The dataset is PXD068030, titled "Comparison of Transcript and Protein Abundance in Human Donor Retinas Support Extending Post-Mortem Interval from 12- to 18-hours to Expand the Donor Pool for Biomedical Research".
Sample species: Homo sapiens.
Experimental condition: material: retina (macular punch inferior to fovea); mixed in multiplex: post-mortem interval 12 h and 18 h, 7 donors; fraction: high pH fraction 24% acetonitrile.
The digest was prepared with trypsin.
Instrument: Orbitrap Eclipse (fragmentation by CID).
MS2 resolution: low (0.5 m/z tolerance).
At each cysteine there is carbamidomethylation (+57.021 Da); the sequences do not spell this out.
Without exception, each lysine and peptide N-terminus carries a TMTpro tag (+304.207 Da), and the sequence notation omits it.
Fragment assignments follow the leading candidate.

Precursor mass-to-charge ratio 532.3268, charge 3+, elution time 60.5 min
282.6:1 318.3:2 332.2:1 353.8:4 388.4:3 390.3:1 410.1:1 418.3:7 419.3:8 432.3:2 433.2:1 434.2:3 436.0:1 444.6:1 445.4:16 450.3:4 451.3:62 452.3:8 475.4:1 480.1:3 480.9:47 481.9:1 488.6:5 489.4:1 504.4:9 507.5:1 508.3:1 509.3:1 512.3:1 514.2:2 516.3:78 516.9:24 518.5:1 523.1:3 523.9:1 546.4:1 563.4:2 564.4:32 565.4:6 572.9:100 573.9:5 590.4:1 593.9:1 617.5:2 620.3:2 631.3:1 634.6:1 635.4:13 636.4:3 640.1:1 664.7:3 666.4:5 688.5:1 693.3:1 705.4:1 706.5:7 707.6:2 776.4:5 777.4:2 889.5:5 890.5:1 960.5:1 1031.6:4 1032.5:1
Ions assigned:
y1	451.3
y2	564.4
y3	635.4
y4	706.5
b5	776.4
b6	889.5
b6++	445.4
b7++	480.9
b8	1031.6
b8++	516.3
b9++	572.9
y1 M+1	452.3
y2 M+1	565.4
y3 M+1	636.4
y4 M+1	707.6
b5 M+1	777.4
b6 M+1	890.5
b8 M+1	1032.5
Top candidate: DVN(deam)AAIAAIK (confidence 70%)